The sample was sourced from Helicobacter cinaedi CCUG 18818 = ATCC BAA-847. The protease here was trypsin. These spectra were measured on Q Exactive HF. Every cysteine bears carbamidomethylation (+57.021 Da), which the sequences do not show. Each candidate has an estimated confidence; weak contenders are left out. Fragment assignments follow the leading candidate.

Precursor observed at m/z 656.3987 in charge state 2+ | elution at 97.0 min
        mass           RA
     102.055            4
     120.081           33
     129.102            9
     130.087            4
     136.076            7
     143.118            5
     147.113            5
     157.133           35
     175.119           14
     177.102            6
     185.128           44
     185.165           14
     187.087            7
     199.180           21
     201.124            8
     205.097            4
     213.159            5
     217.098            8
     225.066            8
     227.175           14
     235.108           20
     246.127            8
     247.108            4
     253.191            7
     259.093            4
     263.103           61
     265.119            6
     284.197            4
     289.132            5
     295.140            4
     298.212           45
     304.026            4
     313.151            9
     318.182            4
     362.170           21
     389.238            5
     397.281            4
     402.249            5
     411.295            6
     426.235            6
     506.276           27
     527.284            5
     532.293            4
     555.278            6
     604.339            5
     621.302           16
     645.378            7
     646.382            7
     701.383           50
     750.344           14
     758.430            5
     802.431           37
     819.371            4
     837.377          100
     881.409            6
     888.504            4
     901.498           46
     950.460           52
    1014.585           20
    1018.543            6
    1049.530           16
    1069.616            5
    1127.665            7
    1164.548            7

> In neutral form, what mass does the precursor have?
The value is 1310.783 Da, the product of (m/z − 1.00728) and 2.

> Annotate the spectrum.
y1 (147.11) | y3 (389.24) | y6 (701.38) | y7 (802.43) | y8 (901.50) | y9 (1014.59) | y10 (1127.67) | b2 (185.13) | b3 (298.21) | b4 (411.30) | y1-H2O (129.10) | y1-NH3 (130.09) | a2 (157.13) | int(PSQ-H2O) (295.14) | int(PSQ) (313.15) | int(PSQL) (426.24) | int(PSQLE) (555.28) | immonium E (102.06)

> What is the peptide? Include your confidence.
AILIVTPSQLEK (0.99)
Likely interfering peptide: FDVISEDSIMR (2+, m/z 656.32): y1 (175.12) | b2 (263.10) | b3 (362.17) | y4 (506.28) | y5 (621.30) | y6 (750.34) | y7 (837.38) | y8 (950.46) | y9 (1049.53)